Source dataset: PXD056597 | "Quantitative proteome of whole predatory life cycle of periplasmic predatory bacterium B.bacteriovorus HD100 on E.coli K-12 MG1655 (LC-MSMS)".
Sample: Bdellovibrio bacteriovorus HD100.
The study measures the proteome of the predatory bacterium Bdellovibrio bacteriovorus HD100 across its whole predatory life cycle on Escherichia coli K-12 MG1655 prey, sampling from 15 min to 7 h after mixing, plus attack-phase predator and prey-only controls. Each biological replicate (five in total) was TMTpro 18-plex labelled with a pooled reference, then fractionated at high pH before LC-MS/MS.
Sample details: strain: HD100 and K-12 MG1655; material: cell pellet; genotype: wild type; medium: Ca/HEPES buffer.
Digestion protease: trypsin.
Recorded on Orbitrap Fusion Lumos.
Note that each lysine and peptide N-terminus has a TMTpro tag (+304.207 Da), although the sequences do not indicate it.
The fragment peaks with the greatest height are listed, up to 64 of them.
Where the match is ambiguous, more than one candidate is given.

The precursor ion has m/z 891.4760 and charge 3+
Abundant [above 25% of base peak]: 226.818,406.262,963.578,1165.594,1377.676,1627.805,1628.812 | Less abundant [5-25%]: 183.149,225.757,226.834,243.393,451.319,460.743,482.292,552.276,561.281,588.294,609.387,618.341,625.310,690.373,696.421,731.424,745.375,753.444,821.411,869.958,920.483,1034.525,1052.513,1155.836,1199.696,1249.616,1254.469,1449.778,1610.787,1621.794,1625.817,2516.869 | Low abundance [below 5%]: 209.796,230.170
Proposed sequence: DGVNMVNSAGVFDVPIGSGTK, probability 0.99
Modifications: only the fixed ones
Molecular formula: C104[13C]14H192N26[15N]4O37S
Share of listed intensity explained: 26%
Backbone bonds with an ion: 11 of 20
From protein: Putative cell wall surface anchor family protein (Bd3267, Q6MIA0)
Protein positions: 66-86
Species: Bdellovibrio bacteriovorus
Stretches of unproven order: D1-N4, S8-G10, V11-D13, P15-I16, G19-T20
Labelled peaks:
ion	m/z
y1	451.319
y7^2	482.292
y3	609.387
b4	690.373
y4	696.421
y5	753.444
b5	821.411
b6	920.483
y7	963.578
b7	1034.525
b10	1249.616
b13	1610.787